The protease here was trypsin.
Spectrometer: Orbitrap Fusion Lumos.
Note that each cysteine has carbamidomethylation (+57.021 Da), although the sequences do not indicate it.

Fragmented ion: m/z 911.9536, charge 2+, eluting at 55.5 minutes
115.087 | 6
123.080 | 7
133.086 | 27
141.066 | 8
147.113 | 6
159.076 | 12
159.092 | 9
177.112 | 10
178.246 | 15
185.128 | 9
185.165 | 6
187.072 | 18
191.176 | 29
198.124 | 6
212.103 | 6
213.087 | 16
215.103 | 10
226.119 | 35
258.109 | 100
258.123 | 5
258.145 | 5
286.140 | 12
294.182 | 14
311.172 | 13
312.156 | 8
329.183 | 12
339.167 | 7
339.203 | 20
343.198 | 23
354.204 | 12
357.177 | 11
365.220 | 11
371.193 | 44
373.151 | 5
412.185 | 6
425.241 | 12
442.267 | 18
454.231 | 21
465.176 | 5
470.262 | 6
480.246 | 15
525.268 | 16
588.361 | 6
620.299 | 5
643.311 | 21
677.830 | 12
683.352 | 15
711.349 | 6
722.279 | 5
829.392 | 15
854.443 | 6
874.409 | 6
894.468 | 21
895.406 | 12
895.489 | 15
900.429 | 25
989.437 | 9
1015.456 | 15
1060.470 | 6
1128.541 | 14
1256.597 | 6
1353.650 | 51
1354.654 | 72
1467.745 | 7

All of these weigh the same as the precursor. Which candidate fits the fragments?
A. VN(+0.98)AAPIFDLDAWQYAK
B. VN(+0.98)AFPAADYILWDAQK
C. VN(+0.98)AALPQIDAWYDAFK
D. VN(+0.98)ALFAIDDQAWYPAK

It's C: VN(+0.98)AALPQIDAWYDAFK.

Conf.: secure, 98%
Labelled peaks: 258.11 internal-N(+0.98)AA; 1354.65 y11 iso1; 1353.65 y11; 371.19 internal-N(+0.98)AAL; 900.43 y7; 454.23 internal-PQID; 643.31 y5; 339.20 internal-LPQ; 442.27 a5; 525.27 internal-PQIDA; 480.25 y4; 1015.46 y8; 829.39 y6; 294.18 y2; 1128.54 y9; 286.14 b3; 329.18 a4; 365.22 y3; 357.18 b4; 215.10 b2; 159.09 Imm-W; 339.17 b4-H2O; 470.26 b5; 147.11 y1; 711.35 internal-PQIDAW; 1256.60 y10; 258.15 a3; 373.15 internal-DAW; 465.18 internal-WYD